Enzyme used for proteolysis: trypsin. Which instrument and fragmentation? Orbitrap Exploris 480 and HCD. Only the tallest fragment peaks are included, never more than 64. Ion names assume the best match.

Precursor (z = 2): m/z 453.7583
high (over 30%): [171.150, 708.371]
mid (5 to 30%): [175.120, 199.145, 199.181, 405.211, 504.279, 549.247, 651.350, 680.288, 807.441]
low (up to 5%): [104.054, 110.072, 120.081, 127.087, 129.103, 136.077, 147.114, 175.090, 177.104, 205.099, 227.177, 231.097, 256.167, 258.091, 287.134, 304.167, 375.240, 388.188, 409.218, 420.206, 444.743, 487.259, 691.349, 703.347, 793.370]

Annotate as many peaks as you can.
175.120 is y1, 405.211 is y3, 504.279 is y4, 651.350 is y5, 708.371 is y6, 807.441 is y7, 199.145 is b2, 256.167 is b3, 287.134 is y2-NH3, 388.188 is y3-NH3, 487.259 is y4-NH3, 691.349 is y6-NH3, 171.150 is a2, 177.104 is int(GF-CO), 205.099 is int(GF), 231.097 is int(TE), 304.167 is int(VGF), 120.081 is imm. F

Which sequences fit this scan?
1. VVGFVTER (almost certain, 99%)

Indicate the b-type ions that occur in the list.
b2 and b3.